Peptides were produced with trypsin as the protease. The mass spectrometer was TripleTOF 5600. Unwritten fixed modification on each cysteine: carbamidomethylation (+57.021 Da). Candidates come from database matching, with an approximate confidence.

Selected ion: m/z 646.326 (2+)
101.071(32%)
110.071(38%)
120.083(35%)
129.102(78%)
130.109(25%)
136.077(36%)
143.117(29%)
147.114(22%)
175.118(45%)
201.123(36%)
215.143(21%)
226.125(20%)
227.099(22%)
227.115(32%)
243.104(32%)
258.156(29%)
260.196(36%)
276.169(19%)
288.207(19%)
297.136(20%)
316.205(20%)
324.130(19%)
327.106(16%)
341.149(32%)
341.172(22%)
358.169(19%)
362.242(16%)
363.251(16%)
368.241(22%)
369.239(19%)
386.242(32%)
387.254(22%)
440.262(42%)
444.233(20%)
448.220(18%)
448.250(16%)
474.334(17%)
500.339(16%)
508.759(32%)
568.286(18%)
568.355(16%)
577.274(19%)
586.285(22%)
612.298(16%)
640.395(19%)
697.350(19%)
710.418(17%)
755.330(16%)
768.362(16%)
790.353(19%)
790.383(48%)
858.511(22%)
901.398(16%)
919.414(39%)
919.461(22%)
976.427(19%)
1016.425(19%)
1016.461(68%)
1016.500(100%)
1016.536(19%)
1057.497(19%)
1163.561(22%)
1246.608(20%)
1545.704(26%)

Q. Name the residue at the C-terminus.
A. R (arginine).

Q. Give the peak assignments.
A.
m/z 175.118: y1+ +R
m/z 288.207: y2+ +L
m/z 577.274: y4+ +EC
m/z 790.383: y6+ +NV
m/z 919.414: y7+ +E
m/z 1016.500: y8+ +P
m/z 1163.561: y9+ +F
m/z 276.169: b2+ +KF
m/z 258.156: b2-H2O+
m/z 120.083: Imm-F

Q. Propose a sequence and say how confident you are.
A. KFPENVECLR - 99%

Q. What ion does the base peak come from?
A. mz=1016.500; ion=y8+; description=the last 8 residues (PENVECLR), charge 1+

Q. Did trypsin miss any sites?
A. missed=1; after K1.

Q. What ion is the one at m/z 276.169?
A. m/z 276.169: b2+, the first 2 residues (KF), charge 1+.